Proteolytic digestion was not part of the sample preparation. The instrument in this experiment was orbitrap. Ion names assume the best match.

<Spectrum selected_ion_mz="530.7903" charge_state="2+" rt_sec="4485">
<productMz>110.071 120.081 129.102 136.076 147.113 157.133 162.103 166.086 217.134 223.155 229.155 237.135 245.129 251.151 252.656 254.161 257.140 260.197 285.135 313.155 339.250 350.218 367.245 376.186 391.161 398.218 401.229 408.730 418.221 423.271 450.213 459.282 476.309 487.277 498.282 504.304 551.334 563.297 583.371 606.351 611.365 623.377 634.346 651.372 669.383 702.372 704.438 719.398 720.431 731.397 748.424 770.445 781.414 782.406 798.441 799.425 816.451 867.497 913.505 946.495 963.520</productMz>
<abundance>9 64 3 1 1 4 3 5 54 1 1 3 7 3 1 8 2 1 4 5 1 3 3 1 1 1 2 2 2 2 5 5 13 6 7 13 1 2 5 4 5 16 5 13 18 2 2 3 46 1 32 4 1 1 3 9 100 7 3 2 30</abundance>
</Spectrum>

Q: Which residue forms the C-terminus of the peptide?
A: Phenylalanine, F.

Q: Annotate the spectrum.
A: {"y1": 166.086, "y2": 313.155, "y3": 450.213, "y4": 563.297, "y5": 719.398, "y6": 816.451, "y6(2+)": 408.730, "y7": 963.520, "b2": 245.129, "b4": 498.282, "b5": 611.365, "b6": 748.424, "y5-NH3": 702.372, "y6-NH3": 799.425, "y7-NH3": 946.495, "b6-NH3": 731.397, "a2": 217.134, "a5": 583.371, "a6": 720.431, "internal LH-CO": 223.155, "internal LH": 251.151, "internal PR": 254.161, "internal HF-CO": 257.140, "internal HF": 285.135, "internal PRL": 367.245, "internal LHF": 398.218, "internal FPR": 401.229, "internal PRLH": 504.304, "internal PRLHF": 651.372, "Imm-H": 110.071, "Imm-F": 120.081}

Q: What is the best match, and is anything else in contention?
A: PFPRLHFF (confident)

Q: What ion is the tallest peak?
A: The peak at m/z 816.451 is the ion y6, which here means the last 6 residues (PRLHFF), charge 1+.

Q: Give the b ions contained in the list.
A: b2, b4, b5 and b6.

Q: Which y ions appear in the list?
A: y1, y2, y3, y4, y5, y6 and y7.